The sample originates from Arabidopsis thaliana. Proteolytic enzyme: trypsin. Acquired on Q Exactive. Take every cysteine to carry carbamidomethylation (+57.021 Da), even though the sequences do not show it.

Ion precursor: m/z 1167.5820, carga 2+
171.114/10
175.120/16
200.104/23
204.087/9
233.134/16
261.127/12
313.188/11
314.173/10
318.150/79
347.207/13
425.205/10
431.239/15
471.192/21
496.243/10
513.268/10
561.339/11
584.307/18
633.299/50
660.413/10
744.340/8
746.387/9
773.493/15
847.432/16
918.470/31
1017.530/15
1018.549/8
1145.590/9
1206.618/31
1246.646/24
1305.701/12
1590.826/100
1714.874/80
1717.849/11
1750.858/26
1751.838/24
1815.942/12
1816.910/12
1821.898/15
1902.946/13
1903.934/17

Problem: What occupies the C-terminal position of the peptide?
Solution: The residue is arginine (R).

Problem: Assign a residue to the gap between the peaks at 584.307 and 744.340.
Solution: The separation is 160.033, consistent with cysteine (C) with carbamidomethylation at residue mass 160.031.

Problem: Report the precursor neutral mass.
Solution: 2333.149 Da; that is (m/z − 1.00728) times 2.

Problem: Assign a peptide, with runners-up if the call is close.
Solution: AQLEAACPSTVSCADIVTLATR (prob. 0.99)

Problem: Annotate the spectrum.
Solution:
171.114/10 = unknown
175.120/16 = y1
200.104/23 = b2
204.087/9 = unknown
233.134/16 = unknown
261.127/12 = unknown
313.188/11 = b3
314.173/10 = int(LEA)
318.150/79 = unknown
347.207/13 = y3
425.205/10 = b4-NH3
431.239/15 = unknown
471.192/21 = unknown
496.243/10 = b5-NH3
513.268/10 = b5
561.339/11 = y5
584.307/18 = b6
633.299/50 = unknown
660.413/10 = y6
744.340/8 = b7
746.387/9 = unknown
773.493/15 = y7
847.432/16 = unknown
918.470/31 = unknown
1017.530/15 = unknown
1018.549/8 = unknown
1145.590/9 = unknown
1206.618/31 = y11
1246.646/24 = unknown
1305.701/12 = y12
1590.826/100 = y15
1714.874/80 = unknown
1717.849/11 = unknown
1750.858/26 = y16
1751.838/24 = unknown
1815.942/12 = unknown
1816.910/12 = unknown
1821.898/15 = y17
1902.946/13 = unknown
1903.934/17 = unknown

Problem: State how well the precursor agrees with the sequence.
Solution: The calculated m/z is 1167.5750, so the error is +6.0 ppm.

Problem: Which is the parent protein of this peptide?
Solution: Peroxidase 57 (PER57, Q43729), residues 103 to 124.

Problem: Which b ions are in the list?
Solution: b2, b3, b5, b6 and b7.

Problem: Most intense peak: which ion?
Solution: m/z 1590.826 corresponds to y15, i.e. the last 15 residues (PSTVSCADIVTLATR), charge 1+.